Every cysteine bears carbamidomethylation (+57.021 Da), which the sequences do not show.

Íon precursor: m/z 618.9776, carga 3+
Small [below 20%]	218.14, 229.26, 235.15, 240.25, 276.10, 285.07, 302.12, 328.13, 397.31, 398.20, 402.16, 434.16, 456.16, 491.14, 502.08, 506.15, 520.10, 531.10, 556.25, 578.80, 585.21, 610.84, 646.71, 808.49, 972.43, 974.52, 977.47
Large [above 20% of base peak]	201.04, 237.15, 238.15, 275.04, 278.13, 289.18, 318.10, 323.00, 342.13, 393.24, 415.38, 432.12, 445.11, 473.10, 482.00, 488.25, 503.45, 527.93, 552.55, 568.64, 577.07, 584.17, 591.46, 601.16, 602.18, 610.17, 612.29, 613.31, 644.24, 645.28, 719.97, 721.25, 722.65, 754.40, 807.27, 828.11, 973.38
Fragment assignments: y2+ 218.14, y4+ 434.16, y6+ 644.24, y7+ 807.27, y9+ 977.47, b4+ 456.16, precursor-H2O+++ 613.31
Candidate peptides:
#1 LNPMVYCGLYPIDTAK (fairly high)
Chemical formula: C84H131N19O24S2 | Theoretical neutral mass: 1853.9056 Da | Precursor error: +2.9 ppm | Matched intensity: 8% | Cleavages seen: 6 of 15 | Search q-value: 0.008 | Taxon: Bacillus subtilis | Measured neutral mass: 1853.911 Da | Stretches of unproven order: L1-M4, V5-C7, G8-L9, P11-I12, D13-T14, A15-K16

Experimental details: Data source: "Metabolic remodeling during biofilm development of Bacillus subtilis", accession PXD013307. Sample source (organism): Bacillus subtilis subsp. subtilis NCIB 3610 = ATCC 6051 = DSM 10. The protease here was trypsin. Precursors were fragmented using HCD. Fragment m/z values are accurate only to about 0.5.